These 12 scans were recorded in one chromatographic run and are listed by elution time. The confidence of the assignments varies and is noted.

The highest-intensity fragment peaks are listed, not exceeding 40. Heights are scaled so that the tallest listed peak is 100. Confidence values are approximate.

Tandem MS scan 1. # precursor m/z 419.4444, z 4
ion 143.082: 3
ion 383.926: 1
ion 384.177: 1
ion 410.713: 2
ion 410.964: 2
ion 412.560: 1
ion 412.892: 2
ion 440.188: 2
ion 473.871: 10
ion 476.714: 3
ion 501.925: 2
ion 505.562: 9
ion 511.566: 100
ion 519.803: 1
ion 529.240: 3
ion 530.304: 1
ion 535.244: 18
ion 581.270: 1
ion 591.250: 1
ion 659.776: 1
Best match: AALTHNDN[Deamidated]HFNYEK [50%] or AALTHNDNHFN[Deamidated]YEK [30%] or AALTHN[Deamidated]DNHFNYEK [5%]
Taxon: Mus musculus
Fragment assignments (first sequence):
- b2, 143.082
- y12^4, 383.926
- y12^4 13C, 384.177
- y10^3, 440.188
- y11^3, 473.871
- y7^2, 476.714
- y12^3, 511.566
- y13^3, 535.244
- y9^2, 591.250
- y10^2, 659.776

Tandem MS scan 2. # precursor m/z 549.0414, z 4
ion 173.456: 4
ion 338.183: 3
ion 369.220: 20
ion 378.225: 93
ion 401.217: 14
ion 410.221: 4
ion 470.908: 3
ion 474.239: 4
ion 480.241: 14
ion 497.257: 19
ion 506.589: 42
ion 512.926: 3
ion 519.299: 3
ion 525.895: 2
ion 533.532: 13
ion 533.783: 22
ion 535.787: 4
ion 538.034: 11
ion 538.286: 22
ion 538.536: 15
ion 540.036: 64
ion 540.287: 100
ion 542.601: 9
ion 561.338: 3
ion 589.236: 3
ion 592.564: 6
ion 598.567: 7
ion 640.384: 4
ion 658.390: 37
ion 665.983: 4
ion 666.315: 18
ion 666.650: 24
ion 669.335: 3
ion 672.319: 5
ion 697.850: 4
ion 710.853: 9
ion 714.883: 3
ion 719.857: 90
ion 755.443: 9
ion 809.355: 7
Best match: SR[Methyl]GPSQVDREGPGTPPTTLAR [15%] or SRGPSQVDR[Methyl]EGPGTPPTTLAR [15%]
Fragment assignments (first sequence):
- y7-18^2, 369.220
- y7^2, 378.225
- b14^3, 480.241
- y5, 561.338
- y6-18, 640.384
- y6, 658.390
- b13^2, 669.335
- b14-18^2, 710.853
- b14^2, 719.857
- y7, 755.443

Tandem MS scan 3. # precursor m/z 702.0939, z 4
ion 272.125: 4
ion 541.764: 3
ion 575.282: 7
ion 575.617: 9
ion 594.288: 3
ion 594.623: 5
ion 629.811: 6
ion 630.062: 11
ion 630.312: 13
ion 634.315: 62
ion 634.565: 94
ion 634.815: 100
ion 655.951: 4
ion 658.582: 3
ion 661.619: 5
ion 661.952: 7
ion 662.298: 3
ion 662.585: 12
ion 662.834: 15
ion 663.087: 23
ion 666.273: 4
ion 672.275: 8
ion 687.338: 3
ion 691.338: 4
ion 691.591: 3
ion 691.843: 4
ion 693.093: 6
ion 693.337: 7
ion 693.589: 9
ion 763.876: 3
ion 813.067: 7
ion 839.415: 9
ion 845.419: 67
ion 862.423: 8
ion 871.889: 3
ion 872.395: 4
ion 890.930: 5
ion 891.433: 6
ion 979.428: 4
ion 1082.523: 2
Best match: no confident match

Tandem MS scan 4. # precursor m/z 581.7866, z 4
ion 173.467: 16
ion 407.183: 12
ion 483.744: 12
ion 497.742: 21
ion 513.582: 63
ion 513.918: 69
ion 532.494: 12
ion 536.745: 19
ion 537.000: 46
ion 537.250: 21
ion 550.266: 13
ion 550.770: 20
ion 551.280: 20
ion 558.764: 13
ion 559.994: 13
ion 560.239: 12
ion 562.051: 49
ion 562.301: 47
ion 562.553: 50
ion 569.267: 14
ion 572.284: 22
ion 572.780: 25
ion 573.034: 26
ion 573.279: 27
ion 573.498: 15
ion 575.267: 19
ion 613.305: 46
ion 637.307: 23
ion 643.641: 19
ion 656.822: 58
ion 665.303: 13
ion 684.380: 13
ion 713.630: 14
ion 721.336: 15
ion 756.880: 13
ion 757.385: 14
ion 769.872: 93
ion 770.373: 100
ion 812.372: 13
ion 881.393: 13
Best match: NLHQS[Formyl]GFSLSGSQADDHIARR [30%]
Fragment assignments:
- b9-18^2, 497.742
- b10^2, 550.266
- y11^2, 613.305
- a6, 637.307
- y12^2, 656.822
- b6, 665.303
- y14^2, 756.880
- y14^2 13C, 757.385
- b7, 812.372
- b8-18, 881.393

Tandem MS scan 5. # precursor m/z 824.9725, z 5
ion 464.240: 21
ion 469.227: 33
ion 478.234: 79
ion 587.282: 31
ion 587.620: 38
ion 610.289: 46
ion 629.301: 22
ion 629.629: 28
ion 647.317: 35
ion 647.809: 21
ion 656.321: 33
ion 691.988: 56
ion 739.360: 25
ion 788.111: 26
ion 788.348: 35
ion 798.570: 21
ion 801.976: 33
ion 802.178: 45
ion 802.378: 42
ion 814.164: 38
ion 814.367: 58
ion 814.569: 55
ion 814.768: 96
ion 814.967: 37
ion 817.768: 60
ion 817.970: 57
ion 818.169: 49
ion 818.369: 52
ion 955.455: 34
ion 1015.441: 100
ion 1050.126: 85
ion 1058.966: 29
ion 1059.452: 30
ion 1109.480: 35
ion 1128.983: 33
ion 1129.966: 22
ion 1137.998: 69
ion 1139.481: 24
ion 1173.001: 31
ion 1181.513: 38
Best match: SRGEHSSTLPASTPSYTSGTSPTSLSSLEEDSDSS[Phospho]PSRR [15%] or SRGEHSSTLPASTPSYTSGTSPTSLS[Phospho]SLEEDSDSSPSRR [10%] or SRGEHSSTLPASTPSYTSGTSPTS[Phospho]LSSLEEDSDSSPSRR [10%] or SRGEHSSTLPASTPSYTSGTSPTSLSS[Phospho]LEEDSDSSPSRR [5%]
Fragment assignments (first sequence):
- b9-18^2, 469.227
- b9^2, 478.234
- b17^3, 587.282
- b17^3 13C, 587.620
- b13-18^2, 647.317
- b13-17^2, 647.809
- b13^2, 656.321
- b15-18^2, 739.360
- b9, 955.455
- y18^2, 1015.441
- y19^2, 1058.966
- y20^2, 1109.480
- y21-18^2, 1128.983
- y21^2, 1137.998
- y22-17^2, 1173.001
- y22^2, 1181.513

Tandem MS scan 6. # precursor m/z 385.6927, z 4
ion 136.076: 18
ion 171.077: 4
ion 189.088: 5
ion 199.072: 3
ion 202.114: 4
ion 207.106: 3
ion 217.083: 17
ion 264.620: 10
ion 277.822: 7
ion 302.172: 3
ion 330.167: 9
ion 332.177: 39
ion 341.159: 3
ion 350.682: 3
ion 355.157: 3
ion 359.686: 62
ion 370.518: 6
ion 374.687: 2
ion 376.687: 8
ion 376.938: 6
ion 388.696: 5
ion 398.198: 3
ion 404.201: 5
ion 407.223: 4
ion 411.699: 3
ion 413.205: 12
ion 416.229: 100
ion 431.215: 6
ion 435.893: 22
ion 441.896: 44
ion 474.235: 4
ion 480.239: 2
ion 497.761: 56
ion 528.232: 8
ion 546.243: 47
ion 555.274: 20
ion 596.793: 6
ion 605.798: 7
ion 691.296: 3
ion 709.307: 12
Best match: TDLTDYLN[Deamidated]RHYK [95%]
Calculated monoisotopic mass: 1538.7365 Da | Taxon: Mus musculus
Fragment assignments:
- imm Y, 136.076
- a2, 189.088
- b2-18, 199.072
- b2, 217.083
- y6^3, 277.822
- y4^2, 302.172
- b3, 330.167
- y7^3, 332.177
- y5^2, 359.686
- y8^3, 370.518
- y9^3, 404.201
- b4-18, 413.205
- y6^2, 416.229
- b4, 431.215
- y10^3, 441.896
- y11^3, 480.239
- y7^2, 497.761
- b5-18, 528.232
- b5, 546.243
- y8^2, 555.274
- y9-18^2, 596.793
- y9^2, 605.798
- b6-18, 691.296
- b6, 709.307

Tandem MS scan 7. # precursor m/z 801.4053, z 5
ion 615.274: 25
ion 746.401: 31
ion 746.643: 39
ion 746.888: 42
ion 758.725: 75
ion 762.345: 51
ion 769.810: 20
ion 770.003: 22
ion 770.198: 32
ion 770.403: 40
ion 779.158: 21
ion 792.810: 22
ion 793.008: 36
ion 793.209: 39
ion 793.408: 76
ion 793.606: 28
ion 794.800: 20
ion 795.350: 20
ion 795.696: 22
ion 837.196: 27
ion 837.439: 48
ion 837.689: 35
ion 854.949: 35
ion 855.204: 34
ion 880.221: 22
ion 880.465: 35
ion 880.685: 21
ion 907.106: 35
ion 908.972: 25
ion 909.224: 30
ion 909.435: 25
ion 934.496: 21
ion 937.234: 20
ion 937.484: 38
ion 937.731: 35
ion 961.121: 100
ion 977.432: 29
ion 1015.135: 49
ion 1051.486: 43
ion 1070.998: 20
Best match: no confident match

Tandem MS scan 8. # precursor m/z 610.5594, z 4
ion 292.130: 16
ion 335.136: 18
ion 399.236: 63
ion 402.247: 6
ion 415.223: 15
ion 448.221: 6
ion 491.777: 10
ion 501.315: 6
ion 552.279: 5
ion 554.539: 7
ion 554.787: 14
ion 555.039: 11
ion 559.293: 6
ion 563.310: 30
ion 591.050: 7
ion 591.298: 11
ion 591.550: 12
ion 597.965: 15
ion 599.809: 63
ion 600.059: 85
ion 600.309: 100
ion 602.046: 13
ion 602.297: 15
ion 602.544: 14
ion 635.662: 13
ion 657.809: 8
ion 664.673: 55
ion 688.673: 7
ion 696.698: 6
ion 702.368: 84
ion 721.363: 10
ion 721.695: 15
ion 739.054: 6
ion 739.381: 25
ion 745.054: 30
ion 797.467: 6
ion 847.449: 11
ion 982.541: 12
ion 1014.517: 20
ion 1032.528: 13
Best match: [Carbamyl]-YQLSIHEREDSPQSHVLVMK [30%]
Fragment assignments:
- b2, 335.136
- b3, 448.221
- y14^3, 552.279
- y10^2, 563.310
- y15^3, 597.965
- y16^3, 635.662
- b10^2, 657.809
- y17^3, 664.673
- y18^3, 702.368
- b18^3, 721.363
- b18^3 13C, 721.695
- y19^3, 745.054

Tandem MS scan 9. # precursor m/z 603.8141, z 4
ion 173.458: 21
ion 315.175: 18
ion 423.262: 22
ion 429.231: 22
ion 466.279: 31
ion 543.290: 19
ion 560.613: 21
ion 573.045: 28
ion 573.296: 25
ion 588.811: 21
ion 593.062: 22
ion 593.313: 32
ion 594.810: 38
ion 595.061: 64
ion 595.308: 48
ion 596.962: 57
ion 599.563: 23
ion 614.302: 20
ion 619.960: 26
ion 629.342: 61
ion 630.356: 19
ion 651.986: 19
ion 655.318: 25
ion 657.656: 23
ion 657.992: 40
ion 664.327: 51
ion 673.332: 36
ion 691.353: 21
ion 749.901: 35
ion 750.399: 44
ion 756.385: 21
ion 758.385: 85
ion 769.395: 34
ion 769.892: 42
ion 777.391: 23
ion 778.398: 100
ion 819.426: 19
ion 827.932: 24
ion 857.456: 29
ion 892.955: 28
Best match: [Carbamyl]-TRLEAYHTQTTPLVEYYRK [30%]
Fragment assignments:
- y4^2, 315.175
- y6^2, 429.231
- y3, 466.279
- b4, 543.290
- b15^3, 595.308
- precursor-17^4, 599.563
- y4, 629.342
- b11-18^2, 664.327
- b11^2, 673.332
- y12^2, 749.901
- y12^2 13C, 750.399
- y5, 758.385
- b13-18^2, 769.395
- b13-17^2, 769.892
- b6, 777.391
- b13^2, 778.398
- b14-17^2, 819.426
- b14^2, 827.932
- y6, 857.456

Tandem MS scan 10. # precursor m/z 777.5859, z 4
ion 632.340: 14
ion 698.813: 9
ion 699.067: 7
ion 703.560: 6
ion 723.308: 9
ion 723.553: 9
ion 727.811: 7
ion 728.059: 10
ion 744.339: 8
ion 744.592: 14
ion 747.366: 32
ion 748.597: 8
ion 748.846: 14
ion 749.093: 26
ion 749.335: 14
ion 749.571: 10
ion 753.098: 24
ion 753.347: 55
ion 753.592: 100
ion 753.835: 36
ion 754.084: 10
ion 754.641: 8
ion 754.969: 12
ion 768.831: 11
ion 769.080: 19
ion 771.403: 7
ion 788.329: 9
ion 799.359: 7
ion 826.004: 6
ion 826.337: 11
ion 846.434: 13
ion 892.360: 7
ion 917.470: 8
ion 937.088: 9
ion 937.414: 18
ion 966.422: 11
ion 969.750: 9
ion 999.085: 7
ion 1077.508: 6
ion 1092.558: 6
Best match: IS[Phospho]TASGDGRHYC[Carbamidomethyl]YPHFTC[Carbamidomethyl]AVDTENIR [15%] or ISTASGDGRHYC[Carbamidomethyl]YPHFT[Phospho]C[Carbamidomethyl]AVDTENIR [15%] or ISTAS[Phospho]GDGRHYC[Carbamidomethyl]YPHFTC[Carbamidomethyl]AVDTENIR [10%] or IST[Phospho]ASGDGRHYC[Carbamidomethyl]YPHFTC[Carbamidomethyl]AVDTENIR [5%]
Fragment assignments (first sequence):
- y5, 632.340
- y6, 747.366
- precursor-98^4, 753.098
- precursor-98^4 13C, 753.347
- precursor-98^4 13C2, 753.592
- b19^3, 754.641
- y19^3, 799.359
- b21^3, 826.004
- b21^3 13C, 826.337
- y7, 846.434
- y8, 917.470
- y9, 1077.508

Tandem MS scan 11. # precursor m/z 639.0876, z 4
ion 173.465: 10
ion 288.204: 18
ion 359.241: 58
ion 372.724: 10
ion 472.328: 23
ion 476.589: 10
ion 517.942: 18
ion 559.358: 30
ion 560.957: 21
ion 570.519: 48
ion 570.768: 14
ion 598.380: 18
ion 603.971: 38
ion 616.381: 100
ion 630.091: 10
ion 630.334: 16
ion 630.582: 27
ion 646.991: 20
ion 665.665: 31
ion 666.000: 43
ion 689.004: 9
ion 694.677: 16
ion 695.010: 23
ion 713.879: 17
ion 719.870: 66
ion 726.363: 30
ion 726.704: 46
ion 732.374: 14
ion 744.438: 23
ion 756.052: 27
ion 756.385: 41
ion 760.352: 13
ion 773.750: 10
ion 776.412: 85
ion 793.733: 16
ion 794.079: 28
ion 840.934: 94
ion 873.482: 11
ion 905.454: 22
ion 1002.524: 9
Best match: KLDPAQS[Formyl]ASRENLLEEQGSIALR [15%] or KLDPAQSAS[Formyl]RENLLEEQGSIALR [15%]
Fragment assignments (first sequence):
- y2, 288.204
- y3, 359.241
- y7^2, 372.724
- y4, 472.328
- b14^3, 517.942
- y5, 559.358
- b15^3, 560.957
- b16^3, 603.971
- y6, 616.381
- b18^3, 665.665
- b18^3 13C, 666.000
- b19^3, 694.677
- b19^3 13C, 695.010
- b13^2, 719.870
- b20^3, 732.374
- y7, 744.438
- b21^3, 756.052
- b21^3 13C, 756.385
- b14^2, 776.412
- b15^2, 840.934
- y8, 873.482
- b16^2, 905.454
- y9, 1002.524

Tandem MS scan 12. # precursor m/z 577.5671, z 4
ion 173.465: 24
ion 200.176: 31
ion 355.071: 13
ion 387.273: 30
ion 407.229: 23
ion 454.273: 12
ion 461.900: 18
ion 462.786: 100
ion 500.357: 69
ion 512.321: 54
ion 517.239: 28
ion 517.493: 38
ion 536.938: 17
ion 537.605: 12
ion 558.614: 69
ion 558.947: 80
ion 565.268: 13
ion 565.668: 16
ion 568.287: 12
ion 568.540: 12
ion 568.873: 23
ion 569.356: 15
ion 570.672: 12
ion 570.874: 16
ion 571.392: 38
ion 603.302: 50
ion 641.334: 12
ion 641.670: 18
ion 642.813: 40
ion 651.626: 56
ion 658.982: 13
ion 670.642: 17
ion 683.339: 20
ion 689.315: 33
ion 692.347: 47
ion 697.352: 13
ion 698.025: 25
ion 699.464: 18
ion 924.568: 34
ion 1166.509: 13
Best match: SSKIMESFKNMVPQQALVIR as its M+1 isotope [85%]
Calculated monoisotopic mass: 2305.2286 Da
Fragment assignments:
- y3, 387.273
- y8-17^2, 454.273
- y8^2, 462.786
- y4, 500.357
- y9^2, 512.321
- y5, 571.392
- b12-17^2, 683.339
- y8, 924.568

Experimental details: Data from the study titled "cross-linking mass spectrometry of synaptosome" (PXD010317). Sample source (organism): Mus musculus. Recorded for this sample: run type: fraction series; strain: C57BL/6; material: cerebellum; extract: synaptosome fraction; treatment: DSSO cross-linking; fraction: SCX fraction 19. Proteolytic enzyme: trypsin. Instrument: LTQ Orbitrap Elite (fragmentation by CID).